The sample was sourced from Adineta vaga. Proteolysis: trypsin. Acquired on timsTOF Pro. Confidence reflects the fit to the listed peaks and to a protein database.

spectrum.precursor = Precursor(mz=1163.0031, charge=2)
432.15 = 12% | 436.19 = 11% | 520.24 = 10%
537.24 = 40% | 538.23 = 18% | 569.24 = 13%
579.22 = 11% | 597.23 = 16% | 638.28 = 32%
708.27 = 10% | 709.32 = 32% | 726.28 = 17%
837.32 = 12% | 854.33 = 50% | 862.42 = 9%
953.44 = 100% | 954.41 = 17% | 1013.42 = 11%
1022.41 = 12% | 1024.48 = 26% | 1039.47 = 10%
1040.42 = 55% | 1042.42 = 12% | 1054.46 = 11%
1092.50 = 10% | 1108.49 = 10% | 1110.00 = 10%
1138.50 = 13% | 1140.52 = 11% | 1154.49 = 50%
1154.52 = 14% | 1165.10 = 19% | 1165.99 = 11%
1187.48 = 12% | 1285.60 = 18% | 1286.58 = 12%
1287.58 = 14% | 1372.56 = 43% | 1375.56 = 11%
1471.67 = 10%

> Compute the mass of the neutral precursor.
2323.992 Da; that is (m/z − 1.00728) times 2.

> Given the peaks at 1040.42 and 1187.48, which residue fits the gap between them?
Here the gap is 147.06, a match for phenylalanine (F) with its residue mass of 147.07.

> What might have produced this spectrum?
SC(cam)TTFEQWFNAPFATTC(cam)EK (confidence 99%)

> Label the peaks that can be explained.
b4-18 432.15 | y3 436.19 | y4 537.24 | a5 569.24 | b5-18 579.22 | b5 597.23 | y5 638.28 | b6-18 708.27 | y6 709.32 | b6 726.28 | b7 854.33 | y8 953.44 | b8-18 1022.41 | y9 1024.48 | y17^2 1039.47 | b8 1040.42 | prec-17^2 1154.49 | b9 1187.48 | y11 1285.60 | b11 1372.56 | y12 1471.67

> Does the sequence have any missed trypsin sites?
No missed sites.

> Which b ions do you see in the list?
b5, b6, b7, b8, b9 and b11.